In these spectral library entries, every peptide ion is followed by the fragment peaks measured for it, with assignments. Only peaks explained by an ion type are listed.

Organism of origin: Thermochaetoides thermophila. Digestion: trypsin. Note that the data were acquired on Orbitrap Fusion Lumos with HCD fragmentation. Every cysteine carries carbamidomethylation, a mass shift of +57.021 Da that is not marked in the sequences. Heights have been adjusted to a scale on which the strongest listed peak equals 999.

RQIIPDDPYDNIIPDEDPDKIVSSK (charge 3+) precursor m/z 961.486
213.086 83 int. PD
321.176 75 y3
328.113 93 int. PDD
341.182 97 int. PDK
376.150 104 int. DPY
398.250 75 b3
420.245 83 y4
457.155 127 int. PDED
468.249 57 b8++
483.340 138 a4
490.193 95 int. PYDN
511.335 999 b4
553.335 66 int. PDKIV
661.424 123 y6
664.317 105 b11++
665.329 342 y12++
703.257 216 int. PDDPYD
720.860 150 b12++
721.360 168 b12++ 13C
723.415 149 b6
838.441 798 b7
873.504 338 y8
988.527 78 y9
1098.562 64 b9
1213.587 194 b10
1311.635 81 y12-H2O
1327.628 330 b11
1328.630 331 b11 13C
1329.651 904 y12
1440.711 148 b12
1441.714 148 parent++
1442.729 171 y13
1553.798 86 b13
1554.800 140 b13 13C
Confidence in the match: almost certain